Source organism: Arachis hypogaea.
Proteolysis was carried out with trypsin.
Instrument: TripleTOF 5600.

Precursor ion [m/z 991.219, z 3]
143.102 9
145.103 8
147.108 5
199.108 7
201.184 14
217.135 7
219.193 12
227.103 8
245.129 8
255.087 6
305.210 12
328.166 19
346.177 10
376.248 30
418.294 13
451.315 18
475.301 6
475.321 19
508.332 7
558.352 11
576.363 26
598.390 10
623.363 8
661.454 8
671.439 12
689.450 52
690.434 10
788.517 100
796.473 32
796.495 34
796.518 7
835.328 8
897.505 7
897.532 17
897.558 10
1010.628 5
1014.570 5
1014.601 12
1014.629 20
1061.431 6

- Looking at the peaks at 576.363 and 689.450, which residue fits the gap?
  Measured gap 113.087 versus residue mass 113.084: a match to leucine or isoleucine (L/I).

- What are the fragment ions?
  451.315: y1 +K[+304.2054]
598.390: y2 +F
796.495: y4 +PT
897.532: y5 +T
1010.628: y6 +L
376.248: b1 +[+304.2054]-A
475.321: b2 +V
576.363: b3 +T
689.450: b4 +L
788.517: b5 +V
1014.601: b7 +PE
558.352: b3-H2O
671.439: b4-H2O
661.454: a4
199.108: internal TP
217.135: internal PF-CO
227.103: internal PE
245.129: internal PF
328.166: internal PFT-H2O
346.177: internal PFT
305.210: intact tag

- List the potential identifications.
  - [+304.2054]-AVTLVPEPFTMENDLLTPTFK[+304.2054]: high, 99%

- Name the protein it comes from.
  Long-chain-fatty-acid--CoA ligase (Ahy_B05g078614, A0A444Z7I1), residues 644 to 664; it is shared, with other genes numbering 2.

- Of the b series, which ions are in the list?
  b1, b2, b3, b4, b5 and b7.